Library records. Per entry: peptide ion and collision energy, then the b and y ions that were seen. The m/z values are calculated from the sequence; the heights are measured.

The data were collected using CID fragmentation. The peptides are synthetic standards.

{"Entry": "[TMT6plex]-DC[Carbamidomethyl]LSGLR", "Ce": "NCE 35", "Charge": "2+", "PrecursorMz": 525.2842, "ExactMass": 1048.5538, "ms2": [[175.119, 26, "y1+"], [273.174, 7, "y5++"], [288.203, 4, "y2+"], [345.224, 56, "y3+"], [353.189, 2, "y6++"], [432.257, 11, "y4+"], [505.228, 30, "b2+"], [545.341, 11, "y5+"], [618.312, 24, "b3+"], [705.371, 100, "y6+"], [762.365, 72, "b5+"], [875.449, 52, "b6+"]]}

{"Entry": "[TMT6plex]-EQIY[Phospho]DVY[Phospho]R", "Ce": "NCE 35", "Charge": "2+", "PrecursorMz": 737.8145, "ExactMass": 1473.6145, "ms2": [[359.213, 28, "b1+"], [418.149, 17, "y2+"], [438.140, 2, "y5++"], [487.271, 27, "b2+"], [517.217, 91, "y3+"], [558.712, 1, "y7++"], [600.355, 24, "b3+"], [632.244, 13, "y4+"], [843.385, 15, "b4+"], [875.274, 20, "y5+"], [958.412, 100, "b5+"], [988.358, 19, "y6+"], [1057.480, 34, "b6+"], [1116.416, 1, "y7+"], [1300.510, 22, "b7+"]]}

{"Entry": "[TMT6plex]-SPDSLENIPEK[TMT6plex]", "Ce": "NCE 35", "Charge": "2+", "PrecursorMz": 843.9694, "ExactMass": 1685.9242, "ms2": [[376.276, 11, "y1+"], [505.318, 2, "y2+"], [529.282, 4, "b3+"], [602.371, 100, "y3+"], [616.314, 1, "b4+"], [685.872, 12, "y10++"], [715.455, 8, "y4+"], [729.398, 10, "b5+"], [829.498, 9, "y5+"], [858.441, 3, "b6+"], [958.541, 10, "y6+"], [972.484, 8, "b7+"], [1071.625, 2, "y7+"], [1085.568, 28, "b8+"], [1158.657, 4, "y8+"], [1311.663, 3, "b10+"], [1370.736, 1, "y10+"]]}

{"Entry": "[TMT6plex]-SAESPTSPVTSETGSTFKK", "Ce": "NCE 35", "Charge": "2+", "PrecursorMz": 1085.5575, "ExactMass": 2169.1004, "ms2": [[317.202, 13, "b1+"], [388.239, 21, "b2+"], [517.282, 100, "b3+"], [523.324, 26, "y4+"], [543.277, 2, "y10++"], [592.812, 2, "y11++"], [604.314, 86, "b4+"], [610.356, 1, "y5+"], [641.338, 3, "y12++"], [684.854, 2, "y13++"], [701.367, 8, "b5+"], [768.425, 44, "y7+"], [783.904, 5, "y15++"], [802.414, 2, "b6+"], [827.420, 7, "y16++"], [889.446, 2, "b7+"], [891.941, 2, "y17++"], [897.468, 3, "y8+"], [927.460, 9, "y18++"], [984.500, 60, "y9+"], [986.499, 9, "b8+"], [1012.505, 4, "b18++"], [1184.616, 1, "y11+"], [1186.615, 70, "b10+"], [1273.647, 4, "b11+"], [1368.701, 1, "y13+"], [1402.690, 17, "b12+"], [1469.748, 18, "y14+"], [1566.801, 89, "y15+"], [1647.791, 8, "b15+"], [1653.833, 51, "y16+"], [1748.839, 1, "b16+"], [1782.876, 7, "y17+"], [1853.913, 8, "y18+"]]}

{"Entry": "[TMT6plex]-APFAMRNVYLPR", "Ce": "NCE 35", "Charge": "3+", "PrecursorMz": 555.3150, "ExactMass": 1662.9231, "ms2": [[175.119, 7, "y1+"], [272.172, 9, "y2+"], [301.207, 20, "b1+"], [385.256, 11, "y3+"], [452.257, 38, "b6++"], [459.269, 2, "y7++"], [509.279, 16, "b7++"], [524.790, 4, "y8++"], [545.328, 17, "b3+"], [548.319, 24, "y4+"], [558.813, 6, "b8++"], [616.366, 28, "b4+"], [633.842, 1, "y10++"], [640.345, 59, "b9++"], [647.388, 12, "y5+"], [682.369, 82, "y11++"], [696.887, 100, "b10++"], [745.413, 29, "b11++"], [747.406, 12, "b5+"], [761.430, 29, "y6+"], [1279.682, 2, "b9+"]]}

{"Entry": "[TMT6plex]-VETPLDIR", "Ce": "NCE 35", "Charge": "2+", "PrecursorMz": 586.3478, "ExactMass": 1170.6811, "ms2": [[175.119, 3, "y1+"], [288.203, 75, "y2+"], [329.239, 2, "b1+"], [458.281, 5, "b2+"], [559.329, 12, "b3+"], [714.414, 3, "y6+"], [769.466, 2, "b5+"], [843.457, 2, "y7+"], [884.493, 100, "b6+"], [997.577, 2, "b7+"]]}